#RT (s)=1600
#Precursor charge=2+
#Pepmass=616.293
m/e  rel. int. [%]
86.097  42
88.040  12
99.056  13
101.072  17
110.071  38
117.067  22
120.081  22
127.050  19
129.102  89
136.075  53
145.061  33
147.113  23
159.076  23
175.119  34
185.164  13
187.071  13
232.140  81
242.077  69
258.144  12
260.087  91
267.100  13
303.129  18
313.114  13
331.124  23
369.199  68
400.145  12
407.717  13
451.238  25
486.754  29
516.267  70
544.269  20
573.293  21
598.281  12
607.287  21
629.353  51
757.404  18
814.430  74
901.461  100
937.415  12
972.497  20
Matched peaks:
175.119,y1 +R
232.140,y2 +G
369.199,y3 +H
516.267,y4 +F
629.353,y5 +L
757.404,y6 +Q
814.430,y7 +G
407.717,y7(2+)
901.461,y8 +S
451.238,y8(2+)
972.497,y9 +A
486.754,y9(2+)
544.269,y10(2+) +D
145.061,b2 +GS
260.087,b3 +D
331.124,b4 +A
127.050,b2-H2O
242.077,b3-H2O
313.114,b4-H2O
400.145,b5-H2O
117.067,a2
303.129,a4
607.287,precursor-H2O(2+)
159.076,internal AS
187.071,internal DA
86.097,immonium L/I
88.040,immonium D
101.072,immonium Q
110.071,immonium H
120.081,immonium F
Match: GSDASGQLFHGR, 99%
Modified residues: none
Elemental formula: C51H78N18O18
Theoretical neutral mass: 1230.5741 Da
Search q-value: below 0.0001
Protein's organism: Homo sapiens
Observed mass: 1230.571 Da
Order taken from the database: G1-S2

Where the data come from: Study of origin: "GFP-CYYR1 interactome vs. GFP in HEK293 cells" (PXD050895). Species of origin: Homo sapiens. Proteins were proteolysed with trypsin. For these measurements the instrument was Q Exactive HF-X and fragmentation was done by HCD.